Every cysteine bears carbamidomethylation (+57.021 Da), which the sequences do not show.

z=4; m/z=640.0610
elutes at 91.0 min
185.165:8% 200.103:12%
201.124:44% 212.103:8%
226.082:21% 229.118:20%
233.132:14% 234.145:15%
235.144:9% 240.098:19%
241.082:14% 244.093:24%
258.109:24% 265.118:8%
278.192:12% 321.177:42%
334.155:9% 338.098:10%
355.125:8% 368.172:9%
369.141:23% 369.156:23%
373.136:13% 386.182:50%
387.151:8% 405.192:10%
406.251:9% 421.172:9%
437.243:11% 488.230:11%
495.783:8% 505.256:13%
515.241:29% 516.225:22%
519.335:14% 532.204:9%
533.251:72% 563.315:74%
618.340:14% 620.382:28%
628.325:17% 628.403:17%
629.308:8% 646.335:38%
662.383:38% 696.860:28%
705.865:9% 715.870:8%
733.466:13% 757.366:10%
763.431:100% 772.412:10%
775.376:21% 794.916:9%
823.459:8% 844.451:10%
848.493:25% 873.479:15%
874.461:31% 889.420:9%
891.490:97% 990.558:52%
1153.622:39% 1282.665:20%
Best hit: QAWFIENEEQEYVQTVKSSKGG
ID confidence: 99%
Mods: none
Elemental formula: C113H169N29O39
Matched intensity: 77%
Backbone bonds with an ion: 14 of 21
Species: Homo sapiens
Order taken from the database: Q1-A2, K17-G22
Peaks accounted for: {"y6": 563.315, "y7": 662.383, "y8": 763.431, "y9": 891.490, "y10": 990.558, "y10^2": 495.783, "y11": 1153.622, "y12": 1282.665, "y13^2": 705.865, "b2": 200.103, "b3": 386.182, "b4": 533.251, "b5": 646.335, "b6": 775.376, "b7": 889.420, "y9-H2O": 873.479, "y9-NH3": 874.461, "y9-H2O^2": 437.243, "y13-H2O^2": 696.860, "b3-H2O": 368.172, "b3-NH3": 369.156, "b4-H2O": 515.241, "b4-NH3": 516.225, "b5-H2O": 628.325, "b5-NH3": 629.308, "b6-H2O": 757.366, "a4": 505.256, "a5": 618.340, "int. TV": 201.124, "int. EN-H2O": 226.082, "int. EQ-H2O": 240.098, "int. EN": 244.093, "int. EQ": 258.109, "int. WF": 334.155, "int. ENE-H2O": 355.125, "int. EEQ-H2O": 369.141, "int. ENE": 373.136, "int. EEQ": 387.151, "int. AWF": 405.192, "int. QEY": 421.172}

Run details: This one is from Homo sapiens. Recorded for this sample: strain: A549; material: cells; treatment: TNF-alpha; extract: diGly ubiquitin remnant enrichment, SCX fractionation; method: SILAC labelling; fraction: 2. Fragmentation by HCD.